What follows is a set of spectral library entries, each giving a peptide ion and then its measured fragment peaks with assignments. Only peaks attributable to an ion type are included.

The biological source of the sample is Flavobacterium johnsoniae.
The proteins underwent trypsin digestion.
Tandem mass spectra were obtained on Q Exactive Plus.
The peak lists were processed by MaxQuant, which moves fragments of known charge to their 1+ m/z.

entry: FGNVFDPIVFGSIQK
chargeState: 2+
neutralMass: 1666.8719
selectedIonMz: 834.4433
mz_array: [120.081, 172.071, 186.124, 205.096, 211.143, 214.117, 271.141, 275.172, 319.139, 326.173, 475.289, 532.308, 679.379, 778.440, 988.579, 1103.602, 1250.666]
intensity_array: [30, 3, 14, 14, 6, 5, 5, 3, 61, 3, 5, 18, 19, 14, 100, 26, 43]
label: ["imm. F", "internal-GN", "internal-NV-28", "b2", "internal-PI", "internal-NV", "internal-GNV", "y2", "b3", "internal-DPI", "y4", "y5", "y6", "y7", "y9", "y10", "y11"]
Probability correct: 0.99